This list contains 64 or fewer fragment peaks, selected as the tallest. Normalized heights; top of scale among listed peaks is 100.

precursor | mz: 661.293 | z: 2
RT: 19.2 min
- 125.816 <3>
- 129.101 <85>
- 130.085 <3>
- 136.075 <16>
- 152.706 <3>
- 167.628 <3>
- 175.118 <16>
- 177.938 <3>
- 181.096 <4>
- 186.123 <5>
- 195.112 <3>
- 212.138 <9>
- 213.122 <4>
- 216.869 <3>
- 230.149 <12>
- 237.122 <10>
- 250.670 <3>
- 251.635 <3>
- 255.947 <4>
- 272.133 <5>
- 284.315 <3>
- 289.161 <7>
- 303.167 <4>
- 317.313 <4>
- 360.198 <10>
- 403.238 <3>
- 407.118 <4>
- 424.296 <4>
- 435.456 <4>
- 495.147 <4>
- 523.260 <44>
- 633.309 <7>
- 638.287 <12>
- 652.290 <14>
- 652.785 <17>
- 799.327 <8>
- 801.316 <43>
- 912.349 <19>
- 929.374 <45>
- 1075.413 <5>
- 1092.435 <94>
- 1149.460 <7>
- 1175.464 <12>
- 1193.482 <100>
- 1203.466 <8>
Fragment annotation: 175.118 is y1, 289.161 is y2, 360.198 is y3, 523.260 is y4, 638.287 is y5, 801.316 is y6, 929.374 is y7, 1092.435 is y8, 1193.482 is y9, 230.149 is b2, 799.327 is b6, 272.133 is y2-NH3, 912.349 is y7-NH3, 1075.413 is y8-NH3, 1175.464 is y9-H2O, 212.138 is b2-H2O, 213.122 is b2-NH3, 652.290 is prec-H2O++, 652.785 is prec-NH3++, 136.075 is Y immonium
Sequence: KTYQM[Dioxidation]DYANR
Certainty: 90%
Elemental formula: C55H84N16O20S
Calculated monoisotopic mass: 1320.5768 Da
Share of listed intensity explained: 72%
Bond coverage: 9 of 9
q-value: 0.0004
Protein match: Delta-aminolevulinic acid dehydratase (Fjoh_0957, A5FLC6)
Protein's organism: Flavobacterium johnsoniae

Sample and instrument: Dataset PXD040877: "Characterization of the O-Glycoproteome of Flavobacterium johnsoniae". The sample material stems from Flavobacterium johnsoniae UW101. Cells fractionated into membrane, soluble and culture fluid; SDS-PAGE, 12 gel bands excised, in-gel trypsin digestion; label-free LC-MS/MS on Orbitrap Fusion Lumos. Sample details: strain: UW101; material: soluble fraction; extract: SDS-PAGE gel bands, trypsin digest. The sample was digested using trypsin. Spectrometer: Orbitrap Fusion Lumos.